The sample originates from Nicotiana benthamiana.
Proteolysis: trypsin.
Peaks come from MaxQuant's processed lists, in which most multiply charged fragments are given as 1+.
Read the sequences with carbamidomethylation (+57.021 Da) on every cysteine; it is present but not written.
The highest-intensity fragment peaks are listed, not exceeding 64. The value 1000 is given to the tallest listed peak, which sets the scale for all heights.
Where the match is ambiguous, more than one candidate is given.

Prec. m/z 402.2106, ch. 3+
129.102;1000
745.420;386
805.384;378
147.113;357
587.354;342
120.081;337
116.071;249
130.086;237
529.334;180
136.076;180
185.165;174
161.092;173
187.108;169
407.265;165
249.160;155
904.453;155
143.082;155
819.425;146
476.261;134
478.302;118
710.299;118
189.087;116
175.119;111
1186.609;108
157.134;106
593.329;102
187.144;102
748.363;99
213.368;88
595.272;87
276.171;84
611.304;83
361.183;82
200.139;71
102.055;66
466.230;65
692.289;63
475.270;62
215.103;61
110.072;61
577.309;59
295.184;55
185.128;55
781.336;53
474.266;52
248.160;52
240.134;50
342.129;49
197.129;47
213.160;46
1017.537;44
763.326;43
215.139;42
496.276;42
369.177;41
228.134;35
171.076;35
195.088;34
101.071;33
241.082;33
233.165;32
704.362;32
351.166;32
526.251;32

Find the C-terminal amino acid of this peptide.
Lysine [K].

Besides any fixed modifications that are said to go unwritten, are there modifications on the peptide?
No modifications to list.

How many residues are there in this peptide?
Peptide length = 10 residues.

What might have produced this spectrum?
QEKPEDALFK - secure, 99%

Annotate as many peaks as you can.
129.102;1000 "y1-H2O"
745.420;386 "unknown"
805.384;378 "unknown"
147.113;357 "y1"
587.354;342 "unknown"
120.081;337 "immonium F"
116.071;249 "unknown"
130.086;237 "y1-NH3"
529.334;180 "unknown"
136.076;180 "unknown"
185.165;174 "unknown"
161.092;173 "unknown"
187.108;169 "unknown"
407.265;165 "y3"
249.160;155 "unknown"
904.453;155 "unknown"
143.082;155 "unknown"
819.425;146 "y7"
476.261;134 "unknown"
478.302;118 "y4"
710.299;118 "b6-NH3"
189.087;116 "unknown"
175.119;111 "unknown"
1186.609;108 "unknown"
157.134;106 "unknown"
593.329;102 "y5"
187.144;102 "unknown"
748.363;99 "unknown"
213.368;88 "unknown"
595.272;87 "b5-NH3"
276.171;84 "y2-H2O"
611.304;83 "unknown"
361.183;82 "unknown"
200.139;71 "unknown"
102.055;66 "immonium E"
466.230;65 "b4-NH3"
692.289;63 "unknown"
475.270;62 "unknown"
215.103;61 "unknown"
110.072;61 "unknown"
577.309;59 "unknown"
295.184;55 "unknown"
185.128;55 "unknown"
781.336;53 "b7-NH3"
474.266;52 "y8²⁺"
248.160;52 "unknown"
240.134;50 "unknown"
342.129;49 "int PED"
197.129;47 "unknown"
213.160;46 "unknown"
1017.537;44 "unknown"
763.326;43 "unknown"
215.139;42 "unknown"
496.276;42 "unknown"
369.177;41 "b3-NH3"
228.134;35 "unknown"
171.076;35 "unknown"
195.088;34 "unknown"
101.071;33 "a1"
241.082;33 "b2-NH3"
233.165;32 "unknown"
704.362;32 "y6-H2O"
351.166;32 "unknown"
526.251;32 "int PEDAL"